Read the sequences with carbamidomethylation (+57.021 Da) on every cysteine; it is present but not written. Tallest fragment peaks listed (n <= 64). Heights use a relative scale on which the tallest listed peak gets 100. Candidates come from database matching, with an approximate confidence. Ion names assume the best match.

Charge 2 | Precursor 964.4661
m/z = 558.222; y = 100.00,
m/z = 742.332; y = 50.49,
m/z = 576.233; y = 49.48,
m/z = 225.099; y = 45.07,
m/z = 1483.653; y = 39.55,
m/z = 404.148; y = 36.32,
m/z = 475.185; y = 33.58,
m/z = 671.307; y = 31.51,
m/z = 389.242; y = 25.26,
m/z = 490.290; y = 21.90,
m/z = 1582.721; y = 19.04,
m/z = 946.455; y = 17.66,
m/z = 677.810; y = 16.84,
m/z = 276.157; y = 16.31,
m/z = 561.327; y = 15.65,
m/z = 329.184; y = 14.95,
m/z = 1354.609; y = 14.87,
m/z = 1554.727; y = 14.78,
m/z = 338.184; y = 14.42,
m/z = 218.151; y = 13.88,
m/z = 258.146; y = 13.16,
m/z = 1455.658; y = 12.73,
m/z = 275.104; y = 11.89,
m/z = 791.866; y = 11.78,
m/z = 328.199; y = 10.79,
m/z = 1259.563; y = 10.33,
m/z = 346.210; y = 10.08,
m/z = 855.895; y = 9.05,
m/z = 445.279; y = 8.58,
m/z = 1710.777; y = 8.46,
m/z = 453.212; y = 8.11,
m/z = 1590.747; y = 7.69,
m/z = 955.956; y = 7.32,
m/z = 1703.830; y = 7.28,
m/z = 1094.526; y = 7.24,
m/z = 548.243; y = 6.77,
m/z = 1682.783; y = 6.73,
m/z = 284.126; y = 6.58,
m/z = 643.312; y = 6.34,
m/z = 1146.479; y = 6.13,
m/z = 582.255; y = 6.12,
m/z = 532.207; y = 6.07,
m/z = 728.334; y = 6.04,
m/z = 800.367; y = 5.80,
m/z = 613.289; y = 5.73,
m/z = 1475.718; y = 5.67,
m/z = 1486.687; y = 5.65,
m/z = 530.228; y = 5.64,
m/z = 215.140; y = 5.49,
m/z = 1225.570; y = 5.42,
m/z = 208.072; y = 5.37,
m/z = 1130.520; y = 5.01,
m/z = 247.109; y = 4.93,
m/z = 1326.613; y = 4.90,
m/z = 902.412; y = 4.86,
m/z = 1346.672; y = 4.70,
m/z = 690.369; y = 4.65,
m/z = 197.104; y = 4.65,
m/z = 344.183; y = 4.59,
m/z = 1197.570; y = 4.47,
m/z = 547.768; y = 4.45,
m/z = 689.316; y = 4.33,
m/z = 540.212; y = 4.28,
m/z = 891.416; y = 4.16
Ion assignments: 218.151 y(2); 346.210 y(3); 445.279 y(4); 1346.672 y(11); 1475.718 y(12); 1590.747 y(13); 1703.830 y(14); 225.099 b(2); 338.184 b(3); 453.212 b(4); 582.255 b(5); 1094.526 b(9); 547.768 b(9)++; 1225.570 b(10); 613.289 b(10)++; 1354.609 b(11); 677.810 b(11)++; 1483.653 b(12); 742.332 b(12)++; 1582.721 b(13); 791.866 b(13)++; 1710.777 b(14); 855.895 b(14)++; 891.416 b(15)++; 328.199 y(3)-H2O; 329.184 y(3)-NH3; 197.104 a(2); 1197.570 a(10); 1326.613 a(11); 1455.658 a(12); 1554.727 a(13); 1682.783 a(14); 955.956 p-NH3++
Suggested sequence: SHLDEVREQMEEVQAK - high
Mods: none
Calculated monoisotopic mass: 1926.9105 Da
Explained intensity: 46%
Organism: Zalophus californianus
Precursor neutral mass: 1926.918 Da

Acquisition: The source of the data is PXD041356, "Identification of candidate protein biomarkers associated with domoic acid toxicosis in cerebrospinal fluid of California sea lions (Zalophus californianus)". This sample is of Zalophus californianus origin. Sample details: material: cerebrospinal fluid; setting: stranded animals in rehabilitation, collected post-mortem. Digested with trypsin. The mass spectrometer was Orbitrap Fusion Lumos.